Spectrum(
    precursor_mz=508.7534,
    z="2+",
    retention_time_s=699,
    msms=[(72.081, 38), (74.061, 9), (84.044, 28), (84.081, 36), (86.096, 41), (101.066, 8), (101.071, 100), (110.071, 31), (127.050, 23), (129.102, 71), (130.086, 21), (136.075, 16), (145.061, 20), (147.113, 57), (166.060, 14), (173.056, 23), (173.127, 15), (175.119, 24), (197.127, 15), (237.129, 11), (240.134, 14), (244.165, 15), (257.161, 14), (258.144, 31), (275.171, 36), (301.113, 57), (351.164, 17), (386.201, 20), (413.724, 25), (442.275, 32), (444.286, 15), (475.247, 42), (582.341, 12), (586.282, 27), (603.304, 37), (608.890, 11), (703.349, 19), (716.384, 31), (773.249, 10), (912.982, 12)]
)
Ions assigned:
m/z 147.113: y1 +K
m/z 275.171: y2 +Q
m/z 475.247: y4 +AE
m/z 603.304: y5 +Q
m/z 716.384: y6 +L
m/z 173.056: b2 +GD
m/z 301.113: b3 +Q
m/z 129.102: y1-H2O
m/z 130.086: y1-NH3
m/z 257.161: y2-H2O
m/z 258.144: y2-NH3
m/z 386.201: y3-H2O
m/z 586.282: y5-NH3
m/z 413.724: y7-H2O^2
m/z 145.061: a2
m/z 84.044: imm(E-H2O)
m/z 84.081: imm(K-NH3)
m/z 86.096: imm(L/I)
m/z 101.071: imm(Q)
Top candidate: GDQLQAEQK (99%)
Mods: none; Formula: C41H69N13O17; Theoretical neutral mass: 1015.4934 Da; Bonds covered: 6 of 8; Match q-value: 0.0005; Protein match: Tax1-binding protein 1 homolog (TAX1BP1, Q2KJE0); Location: 196-204; Organism: Bos taurus

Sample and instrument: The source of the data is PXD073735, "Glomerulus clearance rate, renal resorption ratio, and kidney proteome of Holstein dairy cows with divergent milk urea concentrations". Sample source (organism): Bos taurus. The sample: strain: German Holstein; material: kidney cortex and medulla; medium: total mixed ration, 15% crude protein. Digestion protease: trypsin. What were the spectra measured on? Q Exactive HF.